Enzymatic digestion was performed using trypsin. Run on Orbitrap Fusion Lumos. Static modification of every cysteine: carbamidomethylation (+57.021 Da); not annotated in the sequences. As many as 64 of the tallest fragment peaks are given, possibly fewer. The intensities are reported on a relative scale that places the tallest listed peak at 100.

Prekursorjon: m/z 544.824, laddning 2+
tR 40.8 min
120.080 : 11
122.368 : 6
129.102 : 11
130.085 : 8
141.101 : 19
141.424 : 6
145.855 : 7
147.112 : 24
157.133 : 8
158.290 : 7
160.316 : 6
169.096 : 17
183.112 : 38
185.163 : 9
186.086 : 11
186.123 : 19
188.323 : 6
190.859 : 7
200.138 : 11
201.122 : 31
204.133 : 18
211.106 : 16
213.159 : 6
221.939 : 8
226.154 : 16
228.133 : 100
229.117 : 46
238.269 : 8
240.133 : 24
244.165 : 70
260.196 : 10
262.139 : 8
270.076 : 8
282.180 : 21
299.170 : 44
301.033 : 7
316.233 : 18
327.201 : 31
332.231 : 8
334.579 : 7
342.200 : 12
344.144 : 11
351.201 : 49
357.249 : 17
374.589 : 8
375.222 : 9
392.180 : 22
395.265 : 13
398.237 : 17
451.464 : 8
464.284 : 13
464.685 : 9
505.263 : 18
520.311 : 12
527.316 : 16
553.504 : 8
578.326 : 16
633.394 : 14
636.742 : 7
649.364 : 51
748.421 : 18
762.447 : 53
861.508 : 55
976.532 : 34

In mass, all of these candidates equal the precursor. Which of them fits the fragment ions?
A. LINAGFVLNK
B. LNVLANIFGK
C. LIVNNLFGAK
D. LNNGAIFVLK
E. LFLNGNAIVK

B = LNVLANIFGK. The matched b and y ions number 2 for A, 10 for B, 2 for C, 4 for D and 1 for E.

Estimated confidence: very strong, 99%
What each peak is:
120.080 → immonium F
129.102 → y1-H2O
130.085 → y1-NH3
147.112 → y1
186.123 → y2-H2O
200.138 → a2
204.133 → y2
211.106 → b2-NH3
228.133 → b2
299.170 → internal LAN
327.201 → b3
351.201 → y3
398.237 → internal NVLA
464.284 → y4
578.326 → y5
649.364 → y6
762.447 → y7
861.508 → y8